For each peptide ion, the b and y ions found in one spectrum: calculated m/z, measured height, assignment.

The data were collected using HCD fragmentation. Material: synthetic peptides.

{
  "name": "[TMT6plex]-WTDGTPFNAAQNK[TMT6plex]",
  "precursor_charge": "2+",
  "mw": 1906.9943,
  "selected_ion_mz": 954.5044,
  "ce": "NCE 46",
  "data": [[376.2757,71.0,"y1"],[416.2495,90.0,"b1"],[490.3187,44.0,"y2"],[517.2972,28.0,"b2"],[618.3773,19.0,"y3"],[632.3242,100.0,"b3"],[760.4515,9.0,"y5"],[790.3933,27.0,"b5"],[874.4944,3.0,"y6"],[1034.5144,3.0,"b7"],[1118.6156,3.0,"y8"],[1148.5574,5.0,"b8"]]
}

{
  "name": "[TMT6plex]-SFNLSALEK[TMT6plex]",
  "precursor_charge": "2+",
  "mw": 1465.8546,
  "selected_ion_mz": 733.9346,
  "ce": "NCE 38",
  "data": [[317.2022,67.9,"b1"],[376.2757,100.0,"y1"],[464.2707,35.7,"b2"],[505.3183,53.6,"y2"],[578.3136,100.0,"b3"],[618.4024,46.4,"y3"],[689.4395,39.3,"y4"],[691.3976,53.6,"b4"],[776.4716,71.4,"y5"],[778.4297,53.6,"b5"],[849.4668,53.6,"b6"],[889.5556,28.6,"y6"],[962.5508,35.7,"b7"],[1003.5985,25.0,"y7"],[1091.5934,35.7,"b8"],[1150.6670,17.9,"y8"]]
}

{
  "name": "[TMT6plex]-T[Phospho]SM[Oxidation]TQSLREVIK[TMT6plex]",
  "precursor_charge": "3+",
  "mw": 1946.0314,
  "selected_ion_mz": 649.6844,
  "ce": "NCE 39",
  "data": [[376.2757,68.0,"y1"],[411.1842,15.0,"b1"],[437.2896,7.0,"y5++"],[489.3598,55.0,"y2"],[493.8316,15.0,"y6++"],[498.2162,3.0,"b2"],[537.3477,12.0,"y7++"],[588.4282,33.0,"y3"],[601.3770,100.0,"y8++"],[645.2516,4.0,"b3"],[651.9008,25.0,"y9++"],[680.3125,3.0,"b9++"],[717.4708,30.0,"y4"],[768.9345,5.0,"y11++"]]
}

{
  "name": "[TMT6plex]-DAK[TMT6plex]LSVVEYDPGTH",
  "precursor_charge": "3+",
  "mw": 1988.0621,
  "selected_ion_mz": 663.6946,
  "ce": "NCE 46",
  "data": [[156.0768,100.0,"y1"],[257.1244,13.0,"y2"],[314.1459,9.0,"y3"],[345.1971,13.0,"b1"],[387.2497,7.0,"b3++"],[411.1987,19.0,"y4"],[416.2343,6.0,"b2"],[443.7917,8.0,"b4++"],[487.3078,37.0,"b5++"],[536.8420,22.0,"b6++"],[586.3762,9.0,"b7++"],[650.8975,9.0,"b8++"],[773.4922,3.0,"b3"],[789.9426,2.0,"b10++"],[886.5762,2.0,"b4"],[973.6083,3.0,"b5"],[1072.6766,1.0,"b6"]]
}